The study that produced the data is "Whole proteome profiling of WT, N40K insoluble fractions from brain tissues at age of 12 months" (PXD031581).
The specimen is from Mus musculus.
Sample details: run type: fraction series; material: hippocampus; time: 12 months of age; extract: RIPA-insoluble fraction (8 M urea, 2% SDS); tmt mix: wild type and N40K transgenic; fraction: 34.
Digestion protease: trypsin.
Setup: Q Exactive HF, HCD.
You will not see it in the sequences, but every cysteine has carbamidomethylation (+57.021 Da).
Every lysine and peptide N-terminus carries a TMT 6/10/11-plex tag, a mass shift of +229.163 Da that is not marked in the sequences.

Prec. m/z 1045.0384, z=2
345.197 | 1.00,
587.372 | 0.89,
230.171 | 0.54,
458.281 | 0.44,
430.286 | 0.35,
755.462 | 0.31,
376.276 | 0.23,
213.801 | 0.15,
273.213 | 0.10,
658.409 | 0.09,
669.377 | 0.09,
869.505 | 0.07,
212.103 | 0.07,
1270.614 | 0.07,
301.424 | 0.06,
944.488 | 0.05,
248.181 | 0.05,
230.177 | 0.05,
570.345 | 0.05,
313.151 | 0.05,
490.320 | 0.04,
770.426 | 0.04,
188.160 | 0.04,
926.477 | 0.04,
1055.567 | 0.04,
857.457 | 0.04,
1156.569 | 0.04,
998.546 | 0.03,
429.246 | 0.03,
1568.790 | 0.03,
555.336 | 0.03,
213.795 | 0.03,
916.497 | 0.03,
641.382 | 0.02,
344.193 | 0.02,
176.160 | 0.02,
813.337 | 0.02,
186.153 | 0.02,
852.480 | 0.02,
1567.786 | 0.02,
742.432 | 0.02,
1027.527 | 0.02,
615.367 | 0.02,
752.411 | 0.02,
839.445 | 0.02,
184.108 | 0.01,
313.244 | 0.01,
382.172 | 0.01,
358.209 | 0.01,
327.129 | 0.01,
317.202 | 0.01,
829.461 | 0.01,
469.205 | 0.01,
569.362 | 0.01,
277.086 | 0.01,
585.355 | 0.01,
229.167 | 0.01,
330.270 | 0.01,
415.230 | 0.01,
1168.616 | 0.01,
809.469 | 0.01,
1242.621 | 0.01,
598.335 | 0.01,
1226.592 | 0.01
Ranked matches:
1. DIPNTSSM[Oxidation]ENPAPNK - 99%
Elemental formula: C82[13C]8H147N21[15N]2O31S; Monoisotopic mass: 2088.0563 Da; Error: +2.8 ppm; Intensity explained: 85%; Bond coverage: 14 of 14
Peak labels:
- internal-PN-CO, 184.108
- internal-PN, 212.103
- tag ion, 230.171
- internal-M[Oxidation]E, 277.086
- internal-PNT, 313.151
- a1, 317.202
- b1, 345.197
- y1, 376.276
- a2, 430.286
- b2, 458.281
- y2, 490.320
- b3, 555.336
- y3-H2O, 569.362
- y3-NH3, 570.345
- y3, 587.372
- y4-NH3, 641.382
- y4, 658.409
- b4, 669.377
- a5, 742.432
- b5-H2O, 752.411
- y5, 755.462
- b5, 770.426
- a6, 829.461
- b6-H2O, 839.445
- y6-NH3, 852.480
- b6, 857.457
- y6, 869.505
- a7, 916.497
- b7-H2O, 926.477
- b7, 944.488
- y7, 998.546
- b8-CH4SO, 1027.527
- b9-CH4SO, 1156.569
- y9-CH4SO, 1168.616
- b10-CH4SO, 1270.614
- y13-CH4SO, 1567.786